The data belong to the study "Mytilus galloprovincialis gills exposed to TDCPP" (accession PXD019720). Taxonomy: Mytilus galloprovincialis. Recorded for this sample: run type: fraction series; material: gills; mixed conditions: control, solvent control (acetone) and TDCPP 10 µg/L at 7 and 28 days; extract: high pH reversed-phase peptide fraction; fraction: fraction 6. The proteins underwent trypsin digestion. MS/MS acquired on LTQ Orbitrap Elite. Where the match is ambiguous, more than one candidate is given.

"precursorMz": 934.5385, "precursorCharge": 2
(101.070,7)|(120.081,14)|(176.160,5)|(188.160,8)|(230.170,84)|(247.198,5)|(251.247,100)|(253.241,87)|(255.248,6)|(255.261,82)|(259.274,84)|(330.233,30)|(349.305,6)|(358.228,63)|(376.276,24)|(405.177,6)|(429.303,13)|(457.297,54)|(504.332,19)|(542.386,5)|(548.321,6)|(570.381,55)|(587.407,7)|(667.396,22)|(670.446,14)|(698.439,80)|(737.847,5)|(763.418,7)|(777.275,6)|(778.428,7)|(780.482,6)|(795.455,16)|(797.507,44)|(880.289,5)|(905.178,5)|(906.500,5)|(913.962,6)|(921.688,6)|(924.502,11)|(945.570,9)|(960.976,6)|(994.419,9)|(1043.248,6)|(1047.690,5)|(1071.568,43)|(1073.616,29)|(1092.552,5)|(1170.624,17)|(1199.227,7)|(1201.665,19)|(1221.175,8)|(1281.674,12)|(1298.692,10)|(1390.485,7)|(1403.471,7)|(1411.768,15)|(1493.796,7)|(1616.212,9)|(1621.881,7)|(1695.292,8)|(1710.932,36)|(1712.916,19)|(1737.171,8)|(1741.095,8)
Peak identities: 376.276 = y1, 504.332 = y2, 667.396 = y3, 795.455 = y4, 924.502 = y5, 1071.568 = y6, 1170.624 = y7, 1298.692 = y8, 1411.768 = y9, 358.228 = b1, 457.297 = b2, 570.381 = b3, 698.439 = b4, 797.507 = b5, 1073.616 = b7, 1201.665 = b8, 778.428 = y4-17, 1281.674 = y8-17, 780.482 = b5-17, 330.233 = a1, 429.303 = a2, 542.386 = a3, 670.446 = a4, 405.177 = int. FEQ, 101.070 = Q immonium, 120.081 = F immonium, 230.170 = whole tag
Top candidate: [+229.1629]-QVLQVFEQYQK[+229.1629]
Assignment confidence: very high, 99%
Modified residues: a TMT 6/10/11-plex tag on the N-terminus and a TMT 6/10/11-plex tag on K11
Molecular formula: C81[13C]8H140N18[15N]2O23
Calculated monoisotopic mass: 1867.0609 Da
Share of listed intensity explained: 54%
Bond coverage: 10 of 10
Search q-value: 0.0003
Source protein: Sperm-associated antigen 6 (MGAL_10B072896, A0A8B6GL71)
Position in protein: 5-15
Taxon: Mytilus galloprovincialis
Precursor neutral mass: 1867.062 Da
Order taken from the database: none